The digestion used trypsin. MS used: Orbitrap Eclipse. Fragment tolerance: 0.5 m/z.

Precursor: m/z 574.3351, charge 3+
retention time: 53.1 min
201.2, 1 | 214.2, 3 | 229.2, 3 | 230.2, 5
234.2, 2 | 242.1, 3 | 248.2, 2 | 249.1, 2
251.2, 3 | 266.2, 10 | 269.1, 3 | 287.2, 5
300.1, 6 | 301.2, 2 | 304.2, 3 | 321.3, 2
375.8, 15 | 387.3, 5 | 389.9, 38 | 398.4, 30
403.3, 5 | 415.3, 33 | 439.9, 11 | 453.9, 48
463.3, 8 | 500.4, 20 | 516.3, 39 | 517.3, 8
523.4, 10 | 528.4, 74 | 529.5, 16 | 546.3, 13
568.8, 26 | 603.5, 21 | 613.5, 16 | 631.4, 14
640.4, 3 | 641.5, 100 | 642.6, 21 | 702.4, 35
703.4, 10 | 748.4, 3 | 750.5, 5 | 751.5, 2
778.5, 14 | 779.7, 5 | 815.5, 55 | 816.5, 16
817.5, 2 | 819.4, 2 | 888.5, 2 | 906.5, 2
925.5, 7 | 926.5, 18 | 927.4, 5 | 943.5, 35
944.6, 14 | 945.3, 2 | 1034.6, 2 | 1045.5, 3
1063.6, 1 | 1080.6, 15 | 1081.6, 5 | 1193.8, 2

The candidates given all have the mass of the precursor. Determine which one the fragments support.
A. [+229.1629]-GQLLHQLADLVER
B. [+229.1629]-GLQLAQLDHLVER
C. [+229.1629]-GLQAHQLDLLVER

Option A. In terms of matched b and y ions, the counts are 19 for A, 9 for B and 7 for C.

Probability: 99%
Annotation: 304.2 (y2), 387.3 (a2), 389.9 (b5(2+)), 403.3 (y3), 415.3 (b2), 453.9 (b6(2+)), 463.3 (y8-H2O(2+)), 500.4 (a3), 516.3 (y4), 517.3 (y4 iso1), 528.4 (b3), 529.5 (b3 iso1), 546.3 (b8(2+)), 603.5 (b9(2+)), 613.5 (a4), 631.4 (y5), 641.5 (b4), 642.6 (b4 iso1), 702.4 (y6), 703.4 (y6 iso1), 778.5 (b5), 779.7 (b5 iso1), 815.5 (y7), 816.5 (y7 iso1), 906.5 (b6), 926.5 (y8-NH3), 927.4 (y8-NH3 iso1), 943.5 (y8), 944.6 (y8 iso1), 1080.6 (y9), 1081.6 (y9 iso1), 1193.8 (y10)